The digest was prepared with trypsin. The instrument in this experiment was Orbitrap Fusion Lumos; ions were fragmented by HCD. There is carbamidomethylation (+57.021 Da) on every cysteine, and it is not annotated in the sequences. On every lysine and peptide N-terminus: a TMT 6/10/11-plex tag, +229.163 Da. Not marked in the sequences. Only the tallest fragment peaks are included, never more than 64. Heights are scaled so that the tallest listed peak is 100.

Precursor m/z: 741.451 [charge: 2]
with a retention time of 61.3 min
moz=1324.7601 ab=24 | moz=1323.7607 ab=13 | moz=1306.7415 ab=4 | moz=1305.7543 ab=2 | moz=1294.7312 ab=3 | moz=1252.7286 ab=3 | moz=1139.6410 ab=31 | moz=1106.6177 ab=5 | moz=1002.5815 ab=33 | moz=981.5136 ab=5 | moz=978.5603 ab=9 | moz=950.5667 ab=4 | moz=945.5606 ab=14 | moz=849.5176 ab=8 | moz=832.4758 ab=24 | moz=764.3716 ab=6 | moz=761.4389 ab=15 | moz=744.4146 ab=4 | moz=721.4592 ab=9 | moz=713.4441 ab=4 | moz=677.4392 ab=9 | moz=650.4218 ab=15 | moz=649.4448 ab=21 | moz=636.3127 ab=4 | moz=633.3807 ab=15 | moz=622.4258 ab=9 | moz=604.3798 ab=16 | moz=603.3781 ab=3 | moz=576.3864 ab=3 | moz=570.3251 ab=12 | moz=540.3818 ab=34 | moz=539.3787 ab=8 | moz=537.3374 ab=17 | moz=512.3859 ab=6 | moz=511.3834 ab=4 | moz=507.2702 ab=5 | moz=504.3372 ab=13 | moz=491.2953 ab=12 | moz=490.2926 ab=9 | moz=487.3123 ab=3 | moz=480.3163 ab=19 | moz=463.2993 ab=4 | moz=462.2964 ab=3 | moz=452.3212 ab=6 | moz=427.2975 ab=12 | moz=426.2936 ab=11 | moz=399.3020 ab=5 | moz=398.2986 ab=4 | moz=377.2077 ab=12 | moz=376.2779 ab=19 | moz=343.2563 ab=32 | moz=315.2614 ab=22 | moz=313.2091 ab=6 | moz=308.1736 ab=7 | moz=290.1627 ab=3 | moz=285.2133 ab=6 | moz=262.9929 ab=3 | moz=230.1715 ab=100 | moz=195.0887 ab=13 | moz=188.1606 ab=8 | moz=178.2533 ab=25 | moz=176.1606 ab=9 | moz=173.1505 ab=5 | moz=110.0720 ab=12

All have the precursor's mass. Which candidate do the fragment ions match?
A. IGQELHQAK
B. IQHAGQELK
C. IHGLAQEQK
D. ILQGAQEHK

C, namely IHGLAQEQK.

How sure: 0.99
Peak annotations:
ion	m/z
immonium H	110.0720
internal-HG	195.0887
whole tag	230.1715
internal-HGL	308.1736
a1	315.2614
b1	343.2563
y1	376.2779
a2	452.3212
b2	480.3163
y2-NH3	487.3123
y2	504.3372
b3	537.3374
y8(2+)	570.3251
a4	622.4258
y3	633.3807
b4	650.4218
b5	721.4592
y4-NH3	744.4146
y4	761.4389
y5	832.4758
b6	849.5176
y6	945.5606
a7	950.5667
b7	978.5603
y7	1002.5815
b8	1106.6177
y8	1139.6410